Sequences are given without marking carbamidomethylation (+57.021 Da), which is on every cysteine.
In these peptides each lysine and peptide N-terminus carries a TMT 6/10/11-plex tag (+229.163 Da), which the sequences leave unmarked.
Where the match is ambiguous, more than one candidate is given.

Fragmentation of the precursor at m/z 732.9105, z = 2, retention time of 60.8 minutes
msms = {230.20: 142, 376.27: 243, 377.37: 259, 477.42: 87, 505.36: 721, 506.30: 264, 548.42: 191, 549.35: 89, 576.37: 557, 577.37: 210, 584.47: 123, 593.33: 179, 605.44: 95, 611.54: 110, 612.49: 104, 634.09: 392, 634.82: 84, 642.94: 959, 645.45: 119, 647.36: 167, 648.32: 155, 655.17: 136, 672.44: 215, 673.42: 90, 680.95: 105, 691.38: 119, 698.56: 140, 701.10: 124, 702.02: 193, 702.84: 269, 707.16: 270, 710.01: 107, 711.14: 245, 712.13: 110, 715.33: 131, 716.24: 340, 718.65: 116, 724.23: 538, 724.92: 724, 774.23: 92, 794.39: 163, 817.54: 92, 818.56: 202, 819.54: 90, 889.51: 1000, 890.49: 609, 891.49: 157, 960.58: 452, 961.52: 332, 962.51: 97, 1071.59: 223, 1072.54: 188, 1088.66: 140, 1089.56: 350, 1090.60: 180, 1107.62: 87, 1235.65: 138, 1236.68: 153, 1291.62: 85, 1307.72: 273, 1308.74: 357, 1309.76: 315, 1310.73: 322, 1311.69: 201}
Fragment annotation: y1 376.27, y4 691.38, y6 889.51, y7 960.58, y8 1088.66, b1 377.37, b3 576.37, b8 1089.56, a2 477.42, a3 548.42, a4 645.45, y2 or b2 505.36, b8-H2O or y8-NH3 1071.59, precursor-H2O²⁺ 724.23, b3 13C 577.37, y6 13C 890.49, y7 13C 961.52, b8 13C 1090.60
First choice: FQAPTGEEK (high, 99%)
Mods: only the fixed ones; Elemental formula: C60[13C]8H107N13[15N]2O20; Calculated mass: 1463.8026 Da; Precursor mass error: +2.6 ppm; Taxon: Homo sapiens; Order not shown by the fragments: P4-T5, G6-E8

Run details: Species: Homo sapiens. Conditions of this sample: material: GFP-trap pulldown from cultured cells; treatment: GFP-trap pull-down; method: TMT 10plex, high-pH fractionated, SPS-MS3, Proteome Discoverer result file. Protein cleavage by trypsin. Fragmentation by CID. Fragment masses are of low resolution, good to about 0.5 m/z.